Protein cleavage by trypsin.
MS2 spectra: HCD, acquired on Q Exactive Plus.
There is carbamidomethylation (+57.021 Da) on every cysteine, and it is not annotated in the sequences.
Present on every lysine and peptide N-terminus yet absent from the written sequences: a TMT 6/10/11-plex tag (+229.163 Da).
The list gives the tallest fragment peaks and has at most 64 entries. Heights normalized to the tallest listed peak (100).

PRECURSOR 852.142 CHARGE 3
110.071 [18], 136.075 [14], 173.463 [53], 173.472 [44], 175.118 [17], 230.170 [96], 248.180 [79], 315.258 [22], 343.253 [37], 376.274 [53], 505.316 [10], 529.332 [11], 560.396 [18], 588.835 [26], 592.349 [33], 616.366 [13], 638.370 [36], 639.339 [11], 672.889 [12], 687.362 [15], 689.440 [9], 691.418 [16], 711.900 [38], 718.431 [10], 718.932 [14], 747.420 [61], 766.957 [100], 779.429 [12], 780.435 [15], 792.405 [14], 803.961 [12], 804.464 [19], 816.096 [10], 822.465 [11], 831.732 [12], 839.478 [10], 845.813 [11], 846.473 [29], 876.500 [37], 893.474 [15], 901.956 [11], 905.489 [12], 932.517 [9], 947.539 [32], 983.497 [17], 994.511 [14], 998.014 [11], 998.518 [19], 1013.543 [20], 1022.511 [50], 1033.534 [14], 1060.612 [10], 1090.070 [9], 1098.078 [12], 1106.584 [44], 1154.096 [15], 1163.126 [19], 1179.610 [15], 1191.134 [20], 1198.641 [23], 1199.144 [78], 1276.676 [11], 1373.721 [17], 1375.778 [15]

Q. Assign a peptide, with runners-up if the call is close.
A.
  IWSYNEPPKEYEAIK (99%)

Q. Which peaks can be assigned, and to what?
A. {"136.075": "imm. Y", "230.170": "cleaved tag", "315.258": "a1", "343.253": "b1", "376.274": "y1", "529.332": "b2", "560.396": "y3", "616.366": "b3", "689.440": "y4", "718.431": "y8²⁺", "718.932": "y8²⁺ iso1", "747.420": "int PKEY", "766.957": "y9²⁺", "779.429": "b4", "822.465": "y10-H2O²⁺", "846.473": "p-NH3³⁺", "893.474": "b5", "994.511": "a6", "998.014": "b12²⁺", "998.518": "b12²⁺ iso1", "1013.543": "y13²⁺", "1022.511": "b6", "1033.534": "b13²⁺", "1090.070": "b14²⁺", "1098.078": "y14-NH3²⁺", "1106.584": "y14²⁺"}

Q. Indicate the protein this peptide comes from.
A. DUF427 domain-containing protein (CTHT_0011060, G0S0S4, Chaetomium thermophilum), residues 99 to 113.